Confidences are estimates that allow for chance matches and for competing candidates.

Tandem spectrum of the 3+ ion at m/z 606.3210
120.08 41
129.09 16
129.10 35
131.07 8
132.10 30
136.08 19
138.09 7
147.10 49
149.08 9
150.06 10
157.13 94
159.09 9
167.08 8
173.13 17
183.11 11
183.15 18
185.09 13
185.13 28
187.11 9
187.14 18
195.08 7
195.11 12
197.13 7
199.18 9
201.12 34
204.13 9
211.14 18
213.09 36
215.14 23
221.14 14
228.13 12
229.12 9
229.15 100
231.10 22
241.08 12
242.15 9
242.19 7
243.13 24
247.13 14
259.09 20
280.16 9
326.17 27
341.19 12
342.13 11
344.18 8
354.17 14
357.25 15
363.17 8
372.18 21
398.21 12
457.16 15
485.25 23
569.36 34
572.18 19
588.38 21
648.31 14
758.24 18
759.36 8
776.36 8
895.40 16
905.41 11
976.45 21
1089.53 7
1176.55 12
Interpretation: AIETLLSLAEQYSGHGK
Match probability: 99%
Close rivals: n/a
Modifications: none
Elemental formula: C80H129N21O27
Calculated monoisotopic mass: 1815.9367 Da
Error: +2.5 ppm
Share of listed intensity explained: 29%
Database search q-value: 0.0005
Protein: Uncharacterized protein (AA0117_g10769, A0A177DVY5)
Order not fixed by the main ion series: A1-I2, E3-L6, G16-K17
What each peak is: y2 +GK 204.13, y3 +H 341.19, y4 +G 398.21, y5 +S 485.25, y6 +Y 648.31, y7 +Q 776.36, y8 +E 905.41, y9 +A 976.45, y10 +L 1089.53, y11 +S 1176.55, b2 +AI 185.13, y1-H2O 129.10, y2-NH3 187.11, a2 157.13, IET-H2O internal 326.17, IET internal 344.18, Y immonium 136.08

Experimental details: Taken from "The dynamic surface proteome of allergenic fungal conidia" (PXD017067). Experimental condition: organism: Alternaria alternata; material: resting conidia. enzyme=trypsin. MS used: Q Exactive.